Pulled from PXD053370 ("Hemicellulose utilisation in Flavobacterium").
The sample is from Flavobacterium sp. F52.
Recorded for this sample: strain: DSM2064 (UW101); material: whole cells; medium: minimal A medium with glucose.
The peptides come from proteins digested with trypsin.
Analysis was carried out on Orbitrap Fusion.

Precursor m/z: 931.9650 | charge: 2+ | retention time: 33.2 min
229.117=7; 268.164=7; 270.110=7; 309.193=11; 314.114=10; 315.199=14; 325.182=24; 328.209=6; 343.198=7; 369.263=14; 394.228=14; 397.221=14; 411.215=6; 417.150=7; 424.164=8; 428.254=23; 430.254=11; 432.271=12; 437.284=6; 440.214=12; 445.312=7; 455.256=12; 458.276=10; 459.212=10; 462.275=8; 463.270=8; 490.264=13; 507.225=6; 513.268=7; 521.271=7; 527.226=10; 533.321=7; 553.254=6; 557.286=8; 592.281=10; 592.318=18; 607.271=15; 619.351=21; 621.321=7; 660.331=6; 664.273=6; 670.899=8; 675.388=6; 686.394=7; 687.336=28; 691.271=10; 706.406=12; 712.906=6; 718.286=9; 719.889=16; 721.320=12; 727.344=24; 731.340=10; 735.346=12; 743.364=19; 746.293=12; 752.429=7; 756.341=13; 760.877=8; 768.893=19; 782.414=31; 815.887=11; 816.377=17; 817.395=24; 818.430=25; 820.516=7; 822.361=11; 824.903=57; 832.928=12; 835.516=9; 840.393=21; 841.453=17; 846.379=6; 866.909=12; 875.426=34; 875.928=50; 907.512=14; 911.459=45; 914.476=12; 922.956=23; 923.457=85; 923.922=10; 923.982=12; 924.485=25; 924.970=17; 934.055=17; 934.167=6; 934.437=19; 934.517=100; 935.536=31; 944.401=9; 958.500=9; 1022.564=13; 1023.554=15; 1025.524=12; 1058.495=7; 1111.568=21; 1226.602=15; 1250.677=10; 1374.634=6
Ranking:
1) ITQFFDSIEYSTQKR	almost certain
Modifications: none
Formula: C84H127N21O27
Error: -3.0 ppm
Share of listed intensity explained: 34%
Bond coverage: 9 of 14
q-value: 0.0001
Residues whose order the peaks leave open: S7-I8, S11-R15
Explained peaks: 923.457 is precursor-NH3(2+), 824.903 is y13(2+), 875.928 is y14(2+)+i, 911.459 is y7, 875.426 is y14(2+), 782.414 is y6, 687.336 is y11(2+), 325.182 is b3-H2O, 922.956 is precursor-H2O(2+), 619.351 is y5, 1111.568 is y9, 816.377 is y13-NH3(2+), 1226.602 is y10, 315.199 is a3, 490.264 is b4, 866.909 is y14-NH3(2+), 815.887 is y13-H2O(2+), 822.361 is b7-NH3, 760.877 is y12(2+), 343.198 is b3